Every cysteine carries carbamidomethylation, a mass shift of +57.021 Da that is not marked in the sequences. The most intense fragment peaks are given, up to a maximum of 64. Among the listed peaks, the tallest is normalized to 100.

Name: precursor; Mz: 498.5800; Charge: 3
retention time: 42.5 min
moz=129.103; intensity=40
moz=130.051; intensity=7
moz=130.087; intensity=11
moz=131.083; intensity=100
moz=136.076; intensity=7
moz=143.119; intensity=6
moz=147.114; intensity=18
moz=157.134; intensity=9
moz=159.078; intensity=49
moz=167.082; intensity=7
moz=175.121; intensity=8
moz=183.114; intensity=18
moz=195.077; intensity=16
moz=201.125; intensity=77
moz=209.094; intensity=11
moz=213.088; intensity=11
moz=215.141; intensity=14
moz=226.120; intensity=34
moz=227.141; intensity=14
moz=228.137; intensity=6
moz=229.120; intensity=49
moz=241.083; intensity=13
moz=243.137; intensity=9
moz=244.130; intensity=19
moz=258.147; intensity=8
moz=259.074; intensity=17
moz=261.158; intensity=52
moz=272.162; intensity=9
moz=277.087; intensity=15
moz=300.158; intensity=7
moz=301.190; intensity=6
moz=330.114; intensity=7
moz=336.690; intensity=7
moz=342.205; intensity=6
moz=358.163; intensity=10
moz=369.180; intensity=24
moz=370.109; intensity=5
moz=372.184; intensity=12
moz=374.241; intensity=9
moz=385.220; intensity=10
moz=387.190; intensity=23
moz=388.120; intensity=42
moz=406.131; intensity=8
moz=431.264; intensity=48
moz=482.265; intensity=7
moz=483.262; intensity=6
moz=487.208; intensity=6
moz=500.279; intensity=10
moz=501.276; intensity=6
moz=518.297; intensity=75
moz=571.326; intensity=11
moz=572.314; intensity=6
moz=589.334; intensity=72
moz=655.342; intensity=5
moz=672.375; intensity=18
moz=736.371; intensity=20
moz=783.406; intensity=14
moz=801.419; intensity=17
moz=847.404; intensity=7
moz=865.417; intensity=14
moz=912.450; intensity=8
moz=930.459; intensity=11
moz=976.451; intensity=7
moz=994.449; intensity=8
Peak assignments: y1-H2O (129.103) | y1-NH3 (130.087) | y2++ (131.083) | y1 (147.114) | b2 (159.078) | int(ID-CO) (201.125) | int(LE-CO) (215.141) | int(LN) (228.137) | int(ID) (229.120) | int(LE) (243.137) | y2-NH3 (244.130) | int(SGL) (258.147) | int(EM[+15.9949]-H2O) (259.074) | y2 (261.158) | b3 (272.162) | int(EM[+15.9949]) (277.087) | int(AID) (300.158) | int(IDL) (342.205) | int(DLE) (358.163) | b4-H2O (369.180) | y3 (374.241) | b4 (387.190) | int(EEM[+15.9949]-H2O) (388.120) | int(EEM[+15.9949]) (406.131) | y4 (431.264) | b5-H2O (482.265) | int(DLEE) (487.208) | b5 (500.279) | y5 (518.297) | y6-H2O (571.326) | y6-NH3 (572.314) | y6 (589.334) | y7-CH4SO (672.375) | y7 (736.371) | y8-CH4SO (801.419) | y8-H2O (847.404) | y8 (865.417) | y9-CH4SO (930.459) | y9-H2O (976.451) | y9 (994.449)
ID: SAIDLEEM[+15.9949]ASGLNK
Confidence: very strong, 99%
Modifications: oxidation on M8; Formula: C61H104N16O25S; Mass error: +6.9 ppm; Protein match: Signal recognition particle subunit SRP54 (SRP54, P61011); Protein positions: 58-71; Order taken from the database: S1-A2

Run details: Organism(s): Homo sapiens. The proteins had been digested by trypsin. Fragmentation mode: HCD.